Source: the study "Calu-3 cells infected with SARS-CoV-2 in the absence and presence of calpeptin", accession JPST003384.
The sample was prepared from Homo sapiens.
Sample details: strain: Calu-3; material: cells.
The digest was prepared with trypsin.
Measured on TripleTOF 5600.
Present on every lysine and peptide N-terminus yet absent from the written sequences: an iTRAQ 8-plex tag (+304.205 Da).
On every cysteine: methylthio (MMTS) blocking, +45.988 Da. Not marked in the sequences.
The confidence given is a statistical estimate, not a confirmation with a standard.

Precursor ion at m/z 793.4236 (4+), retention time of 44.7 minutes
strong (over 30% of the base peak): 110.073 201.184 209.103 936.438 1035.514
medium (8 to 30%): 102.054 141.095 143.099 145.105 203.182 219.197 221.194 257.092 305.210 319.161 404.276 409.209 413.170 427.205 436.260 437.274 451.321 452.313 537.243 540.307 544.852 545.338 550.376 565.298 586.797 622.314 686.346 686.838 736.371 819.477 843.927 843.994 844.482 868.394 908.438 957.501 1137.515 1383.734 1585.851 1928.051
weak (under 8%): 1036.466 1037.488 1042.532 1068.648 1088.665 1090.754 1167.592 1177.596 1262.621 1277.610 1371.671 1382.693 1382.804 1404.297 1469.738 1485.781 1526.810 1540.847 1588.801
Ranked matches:
  MEGGGAEVHAQLPSLEGDLRGPDVK, high
Share of listed intensity explained: 45%
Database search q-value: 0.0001
Source protein: Neuroblast differentiation-associated protein AHNAK (AHNAK, Q09666)
Position in protein: 5248-5272
Species: Homo sapiens
Precursor neutral mass: 3169.665 Da
Residues the ladder does not order: A6-E7, L12-D18, L19-R20, G21-D23
Assignments: imm(H) 110.07, b7 936.44, b8 1035.51, p^2+ 1585.85, b11^2+ 686.35, y2 550.38, b1 436.26, y7^2+ 544.85, b3 622.31, b9^2+ 586.80, imm(E) 102.05, y1 451.32, b2 565.30, b5 736.37, y5 819.48, y15 1928.05, y7 1088.67, b20-18^2+ 1167.59, b11 1371.67